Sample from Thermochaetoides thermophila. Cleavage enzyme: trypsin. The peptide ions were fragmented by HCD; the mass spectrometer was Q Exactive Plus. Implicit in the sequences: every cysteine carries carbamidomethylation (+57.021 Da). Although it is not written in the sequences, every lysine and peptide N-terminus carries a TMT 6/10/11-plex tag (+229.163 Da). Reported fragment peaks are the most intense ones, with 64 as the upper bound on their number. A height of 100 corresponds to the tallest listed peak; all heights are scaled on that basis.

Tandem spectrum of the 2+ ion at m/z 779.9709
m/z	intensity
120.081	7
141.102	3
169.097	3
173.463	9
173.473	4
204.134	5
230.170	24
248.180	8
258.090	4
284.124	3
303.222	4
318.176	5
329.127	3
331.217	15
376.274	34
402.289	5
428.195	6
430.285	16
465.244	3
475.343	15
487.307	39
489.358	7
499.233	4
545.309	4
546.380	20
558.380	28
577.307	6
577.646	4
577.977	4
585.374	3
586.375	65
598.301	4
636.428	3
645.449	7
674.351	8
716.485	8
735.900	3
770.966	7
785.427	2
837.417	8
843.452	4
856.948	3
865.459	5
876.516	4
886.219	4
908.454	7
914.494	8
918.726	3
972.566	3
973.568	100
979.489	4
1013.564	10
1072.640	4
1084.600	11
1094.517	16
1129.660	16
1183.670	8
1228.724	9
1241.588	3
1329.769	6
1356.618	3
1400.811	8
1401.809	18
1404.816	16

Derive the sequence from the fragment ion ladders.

The 2+ precursor at m/z 779.9709 corresponds to a neutral mass of 1557.927 Da.

Start at 19.018 (water plus a proton) and follow the y series from the C-terminus:
y1 376.274: +357.256 = K(+229.16)
y2 475.343: +99.069 = V
y3 546.380: +71.037 = A
y4 645.449: +99.069 = V
y5 716.485: +71.036 = A
y6 876.516: +160.031 = C(+57.02)
y7 973.568: +97.052 = P
y8 1072.640: +99.072 = V
y9 1129.660: +57.020 = G
y10 1228.724: +99.064 = V
Step from the final y ion to the whole peptide (MH+): 330.21 = T with the terminal +229.16

The b series goes from the N-terminus, and its starting value is a proton (1.007):
b1 331.217: +330.210 = T with the terminal +229.16
b2 430.285: +99.068 = V
b3 487.307: +57.022 = G
b4 586.375: +99.068 = V
b6 843.452: +257.077 = a gap, perhaps C(+57.02) + P
b7 914.494: +71.042 = A
b8 1013.564: +99.070 = V
b9 1084.600: +71.036 = A
b10 1183.670: +99.070 = V
MH+ minus water minus the last b ion: 357.25 = K(+229.16)

The peptide matched here is TVGVPCAVAVK; its mass is calculated as 1557.932 Da.

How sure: very high, 99%
Interpreted peaks: 376.274 [y1] | 475.343 [y2] | 546.380 [y3] | 645.449 [y4] | 716.485 [y5] | 876.516 [y6] | 973.568 [y7] | 1072.640 [y8] | 1129.660 [y9] | 1228.724 [y10] | 331.217 [b1] | 430.285 [b2] | 487.307 [b3] | 586.375 [b4] | 843.452 [b6] | 914.494 [b7] | 1013.564 [b8] | 1084.600 [b9] | 1183.670 [b10] | 303.222 [a1] | 402.289 [a2] | 558.380 [a4] | 770.966 [parent-H2O²⁺] | 258.090 [internal-PC] | 329.127 [internal-PCA] | 428.195 [internal-VPCA] | 499.233 [internal-PCAVA] | 598.301 [internal-PCAVAV] | 230.170 [whole tag]